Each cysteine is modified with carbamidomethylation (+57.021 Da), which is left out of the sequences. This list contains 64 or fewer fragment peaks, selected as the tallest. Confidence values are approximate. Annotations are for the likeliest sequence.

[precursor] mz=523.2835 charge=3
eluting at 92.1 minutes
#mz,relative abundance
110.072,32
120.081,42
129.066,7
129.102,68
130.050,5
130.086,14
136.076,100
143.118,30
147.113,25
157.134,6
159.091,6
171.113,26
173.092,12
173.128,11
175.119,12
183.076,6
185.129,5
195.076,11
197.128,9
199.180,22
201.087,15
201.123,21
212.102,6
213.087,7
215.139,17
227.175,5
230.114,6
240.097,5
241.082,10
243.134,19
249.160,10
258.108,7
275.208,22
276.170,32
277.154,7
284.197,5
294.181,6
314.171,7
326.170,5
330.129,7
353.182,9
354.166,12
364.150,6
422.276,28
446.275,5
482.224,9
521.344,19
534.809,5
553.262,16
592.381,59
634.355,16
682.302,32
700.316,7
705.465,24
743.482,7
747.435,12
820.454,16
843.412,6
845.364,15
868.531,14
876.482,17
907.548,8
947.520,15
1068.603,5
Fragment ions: y1 +K at 147.113, y2 +K at 275.208, y3 +F at 422.276, y4 +V at 521.344, y5 +A at 592.381, y6 +L at 705.465, y7 +Y at 868.531, y9 +AE at 1068.603, y9++ at 534.809, b2 +QE at 258.108, b6 at 700.316, y1-H2O at 129.102, y1-NH3 at 130.086, b2-H2O at 240.097, b2-NH3 at 241.082, b3-H2O at 353.182, b3-NH3 at 354.166, b4-H2O at 482.224, b5-H2O at 553.262, b6-H2O at 682.302, b7-H2O at 845.364, a2 at 230.114, int. LA-CO at 157.134, int. EA-CO at 173.092, int. EA-H2O at 183.076, int. LA at 185.129, int. EA at 201.087, int. EL-CO at 215.139, int. EL at 243.134, int. YL-CO at 249.160, int. FK at 276.170, int. YL at 277.154, int. LAV at 284.197, int. LEA at 314.171, int. EAE at 330.129, int. AEY at 364.150, imm. F at 120.081, imm. Y at 136.076
Possible sequences:
* QELEAEYLAVFKK - 0.99
PTMs: none | Theoretical neutral mass: 1566.8294 Da | Matched intensity: 69% | Bonds covered: 9 of 12 | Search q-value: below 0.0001 | Neutral mass: 1566.829 Da
Probable co-eluting peptide: VAEITSWLK (2+, m/z 523.80): b2 at 171.113, y3 at 446.275, y5 at 634.355, y6 at 747.435, y7 at 876.482, y8 at 947.520

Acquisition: The sample analysed here came from Dicentrarchus labrax. Sample conditions: material: liver; time: 85 days of feeding. The protease here was trypsin. The mass spectrometer was Q Exactive.